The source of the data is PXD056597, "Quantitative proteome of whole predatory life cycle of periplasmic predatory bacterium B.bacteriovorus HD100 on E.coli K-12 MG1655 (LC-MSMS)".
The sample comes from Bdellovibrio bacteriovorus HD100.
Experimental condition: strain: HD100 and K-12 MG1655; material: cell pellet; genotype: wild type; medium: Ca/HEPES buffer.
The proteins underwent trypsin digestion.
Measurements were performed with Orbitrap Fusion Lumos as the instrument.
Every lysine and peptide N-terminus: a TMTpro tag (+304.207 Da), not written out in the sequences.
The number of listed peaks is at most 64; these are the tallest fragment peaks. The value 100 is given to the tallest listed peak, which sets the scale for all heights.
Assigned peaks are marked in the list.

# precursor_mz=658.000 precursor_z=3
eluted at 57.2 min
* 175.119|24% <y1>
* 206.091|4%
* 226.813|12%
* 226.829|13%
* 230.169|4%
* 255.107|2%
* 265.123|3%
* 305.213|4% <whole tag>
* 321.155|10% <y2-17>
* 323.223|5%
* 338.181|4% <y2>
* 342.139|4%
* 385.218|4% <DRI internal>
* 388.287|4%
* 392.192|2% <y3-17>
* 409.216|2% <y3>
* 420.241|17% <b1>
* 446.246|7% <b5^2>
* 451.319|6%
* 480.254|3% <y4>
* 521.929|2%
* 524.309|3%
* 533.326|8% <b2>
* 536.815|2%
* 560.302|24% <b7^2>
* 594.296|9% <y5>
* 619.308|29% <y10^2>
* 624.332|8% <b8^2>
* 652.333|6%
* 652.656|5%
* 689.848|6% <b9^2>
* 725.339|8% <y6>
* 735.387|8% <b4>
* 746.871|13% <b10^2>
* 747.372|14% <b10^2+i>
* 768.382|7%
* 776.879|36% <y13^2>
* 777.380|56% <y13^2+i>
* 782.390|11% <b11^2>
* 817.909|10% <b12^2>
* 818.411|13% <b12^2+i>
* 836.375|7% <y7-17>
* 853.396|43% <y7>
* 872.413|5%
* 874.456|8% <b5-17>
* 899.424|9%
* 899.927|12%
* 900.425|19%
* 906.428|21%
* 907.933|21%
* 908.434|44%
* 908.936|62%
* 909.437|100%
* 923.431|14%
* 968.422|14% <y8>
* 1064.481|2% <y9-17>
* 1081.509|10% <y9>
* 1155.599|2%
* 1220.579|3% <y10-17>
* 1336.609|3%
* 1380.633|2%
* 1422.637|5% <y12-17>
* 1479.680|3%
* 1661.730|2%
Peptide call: DISDRIDQMNAAYR (very strong, 99%)
Calculated monoisotopic mass: 1970.9805 Da; Intensity explained: 51%; Backbone bonds with an ion: 12 of 13; From protein: Putative secreted protein (Bd0993, Q6MP71); Protein's organism: Bdellovibrio bacteriovorus; Residues the ladder does not order: S3-D4